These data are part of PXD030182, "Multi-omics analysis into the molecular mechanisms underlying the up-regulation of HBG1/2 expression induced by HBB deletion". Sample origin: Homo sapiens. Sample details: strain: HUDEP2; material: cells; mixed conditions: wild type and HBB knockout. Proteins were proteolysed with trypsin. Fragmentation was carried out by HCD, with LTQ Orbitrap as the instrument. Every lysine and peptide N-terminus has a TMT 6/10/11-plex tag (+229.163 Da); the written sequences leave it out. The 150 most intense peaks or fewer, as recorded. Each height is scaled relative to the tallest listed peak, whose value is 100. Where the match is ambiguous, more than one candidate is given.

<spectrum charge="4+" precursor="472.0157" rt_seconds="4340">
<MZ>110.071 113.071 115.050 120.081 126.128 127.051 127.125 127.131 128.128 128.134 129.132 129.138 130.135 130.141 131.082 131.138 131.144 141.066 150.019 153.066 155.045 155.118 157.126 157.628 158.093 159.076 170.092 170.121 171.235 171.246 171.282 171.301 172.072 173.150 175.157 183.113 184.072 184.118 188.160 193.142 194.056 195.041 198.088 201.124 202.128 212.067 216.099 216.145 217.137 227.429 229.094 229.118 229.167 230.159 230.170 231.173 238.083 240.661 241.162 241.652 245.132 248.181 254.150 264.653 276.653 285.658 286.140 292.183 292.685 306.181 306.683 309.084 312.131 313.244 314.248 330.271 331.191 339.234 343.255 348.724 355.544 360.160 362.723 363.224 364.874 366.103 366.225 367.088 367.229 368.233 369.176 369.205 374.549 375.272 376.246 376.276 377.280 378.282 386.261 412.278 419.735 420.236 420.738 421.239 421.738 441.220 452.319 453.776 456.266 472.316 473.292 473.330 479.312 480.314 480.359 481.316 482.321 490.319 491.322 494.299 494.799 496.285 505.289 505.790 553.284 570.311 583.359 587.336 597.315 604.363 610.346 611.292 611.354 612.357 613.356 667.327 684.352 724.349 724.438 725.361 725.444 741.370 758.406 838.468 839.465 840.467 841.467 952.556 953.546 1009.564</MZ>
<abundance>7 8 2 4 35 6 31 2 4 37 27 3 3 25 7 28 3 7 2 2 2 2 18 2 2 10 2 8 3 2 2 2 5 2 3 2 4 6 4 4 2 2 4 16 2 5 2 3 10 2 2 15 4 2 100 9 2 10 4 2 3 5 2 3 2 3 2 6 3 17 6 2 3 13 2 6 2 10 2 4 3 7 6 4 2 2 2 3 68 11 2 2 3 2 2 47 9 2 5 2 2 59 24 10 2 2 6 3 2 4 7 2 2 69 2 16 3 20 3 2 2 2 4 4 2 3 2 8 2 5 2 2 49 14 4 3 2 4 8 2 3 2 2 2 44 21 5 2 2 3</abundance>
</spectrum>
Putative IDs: {"HIMIDLGTGNNNK": "almost certain"}
Modified residues: only the fixed ones | Theoretical neutral mass: 1884.0293 Da | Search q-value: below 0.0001 | Source protein: Thioredoxin-like protein 4A (TXNL4A, P83876) | Protein positions: 89-101 | Protein's organism: Homo sapiens | Order taken from the database: T8-N10
Annotated peaks:
376.276 → y1
490.319 → y2
604.363 → y3
367.229 → b1
184.118 → b1^2
480.314 → b2
240.661 → b2^2
611.354 → b3
306.181 → b3^2
724.438 → b4
362.723 → b4^2
839.465 → b5
420.236 → b5^2
952.556 → b6
1009.564 → b7
505.289 → b7^2
587.336 → y3-17
758.406 → y5-17
496.285 → b7-18^2
339.234 → a1
452.319 → a2
583.359 → a3
131.082 → GT-28 internal
141.066 → GT-18 internal
159.076 → GT internal
172.072 → GN internal
198.088 → GTG-18 internal
201.124 → ID-28 internal
216.099 → GTG internal
217.137 → IM-28 internal
229.094 → NN internal
229.118 → ID internal
245.132 → IM internal
286.140 → DLG internal
360.160 → MID internal
110.071 → imm H
230.170 → tag ion
126.128 → reporter
127.125 → reporter
127.131 → reporter
128.128 → reporter
128.134 → reporter
129.132 → reporter
129.138 → reporter
130.135 → reporter
130.141 → reporter
131.138 → reporter
131.144 → reporter
202.128 → ID-28 internal 13C
231.173 → tag ion 13C
241.162 → b2^2 13C
306.683 → b3^2 13C
363.224 → b4^2 13C
368.233 → b1 13C
377.280 → y1 13C
378.282 → y1 13C2
420.738 → b5^2 13C
421.239 → b5^2 13C2
421.738 → b5^2 13C3
481.316 → b2 13C
482.321 → b2 13C2
491.322 → y2 13C
505.790 → b7^2 13C
612.357 → b3 13C
613.356 → b3 13C2
725.444 → b4 13C
840.467 → b5 13C
841.467 → b5 13C2